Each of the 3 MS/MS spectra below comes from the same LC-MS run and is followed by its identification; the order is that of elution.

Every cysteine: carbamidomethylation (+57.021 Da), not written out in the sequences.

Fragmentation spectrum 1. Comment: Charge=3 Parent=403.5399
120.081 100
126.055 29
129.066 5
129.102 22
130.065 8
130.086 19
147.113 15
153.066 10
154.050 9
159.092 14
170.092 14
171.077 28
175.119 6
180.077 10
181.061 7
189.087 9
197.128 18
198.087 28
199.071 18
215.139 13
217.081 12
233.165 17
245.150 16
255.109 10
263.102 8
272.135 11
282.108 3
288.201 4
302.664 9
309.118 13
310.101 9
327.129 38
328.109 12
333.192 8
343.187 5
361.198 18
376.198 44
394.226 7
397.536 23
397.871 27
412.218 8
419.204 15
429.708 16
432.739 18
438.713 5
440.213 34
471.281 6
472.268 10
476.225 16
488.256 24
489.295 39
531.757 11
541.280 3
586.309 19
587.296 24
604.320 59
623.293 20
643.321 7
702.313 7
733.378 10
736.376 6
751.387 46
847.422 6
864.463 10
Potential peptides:
#1 QSELFDRWK | 99%
Formula: C55H81N15O16
Protein match: Alpha-2,8-sialyltransferase 8E (ST8SIA5, O15466)
Residues whose order the peaks leave open: Q1-E3
Fragment ions: 147.113 y1, 333.192 y2, 489.295 y3, 245.150 y3^2, 604.320 y4, 302.664 y4^2, 751.387 y5, 376.198 y5^2, 432.739 y6^2, 438.713 b7^2, 531.757 b8^2, 129.102 y1-18, 130.086 y1-17, 471.281 y3-18, 472.268 y3-17, 586.309 y4-18, 587.296 y4-17, 733.378 y5-18, 488.256 y7-18^2, 198.087 b2-18, 199.071 b2-17, 327.129 b3-18, 440.213 b4-18, 702.313 b6-18, 429.708 b7-18^2, 397.536 precursor-18^3, 189.087 internal SE-28, 217.081 internal SE, 263.102 internal FD, 272.135 internal DR, 343.187 internal RW, 419.204 internal FDR, 120.081 imm(F), 159.092 imm(W), 397.871 precursor-18^3 M+1

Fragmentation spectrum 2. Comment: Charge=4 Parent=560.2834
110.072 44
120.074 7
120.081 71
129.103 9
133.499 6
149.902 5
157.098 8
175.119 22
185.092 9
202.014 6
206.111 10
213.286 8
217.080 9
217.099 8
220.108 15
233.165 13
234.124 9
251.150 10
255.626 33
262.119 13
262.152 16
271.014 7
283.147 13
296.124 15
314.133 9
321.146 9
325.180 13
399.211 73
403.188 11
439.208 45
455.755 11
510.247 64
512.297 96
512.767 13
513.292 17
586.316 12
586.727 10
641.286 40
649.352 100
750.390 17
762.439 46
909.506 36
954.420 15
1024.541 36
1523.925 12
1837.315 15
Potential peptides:
#1 PGFHAMPSEIFNFLHLHSR isolated at M+1 | 90%
Formula: C104H149N29O25S
Protein match: Alpha-2,8-sialyltransferase 8E (ST8SIA5, O15466)
Residues whose order the peaks leave open: P1-H4, S8-E9, I10-N12
Fragment ions: 175.119 y1, 262.152 y2, 399.211 y3, 512.297 y4, 649.352 y5, 325.180 y5^2, 762.439 y6, 909.506 y7, 750.390 y12^2, 439.208 b4, 220.108 b4^2, 510.247 b5, 255.626 b5^2, 641.286 b6, 321.146 b6^2, 954.420 b9, 157.098 internal PS-28, 185.092 internal PS, 217.080 internal SE, 234.124 internal FN-28, 251.150 internal LH, 262.119 internal FN, 296.124 internal PSE-18, 314.133 internal PSE, 110.072 imm(H), 120.081 imm(F)

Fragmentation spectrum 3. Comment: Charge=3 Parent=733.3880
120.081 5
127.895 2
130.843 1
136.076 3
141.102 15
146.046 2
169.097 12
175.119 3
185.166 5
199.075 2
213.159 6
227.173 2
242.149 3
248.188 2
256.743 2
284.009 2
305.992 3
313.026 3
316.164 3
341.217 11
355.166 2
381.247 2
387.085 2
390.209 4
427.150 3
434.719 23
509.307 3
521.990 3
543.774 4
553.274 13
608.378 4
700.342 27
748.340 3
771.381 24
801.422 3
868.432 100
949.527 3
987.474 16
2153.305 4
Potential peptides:
#1 VLQVYEN(deam)ASVLLPAFYNTR | 90%
Formula: C102H156N24O30
Protein match: Alpha-2,8-sialyltransferase 8E (ST8SIA5, O15466)
Residues whose order the peaks leave open: V1-L2, V4-L12, N17-T18
Fragment ions: 175.119 y1, 390.209 y3, 553.274 y4, 700.342 y5, 771.381 y6, 868.432 y7, 434.719 y7^2, 213.159 b2, 341.217 b3, 987.474 b9-18, 185.166 a2, 141.102 internal PA-28, 169.097 internal PA, 227.173 internal LL, 242.149 internal LQ, 316.164 internal PAF, 120.081 imm(F), 136.076 imm(Y)

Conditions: The sample was prepared from Homo sapiens. Protease: trypsin. MS/MS fragmentation: HCD.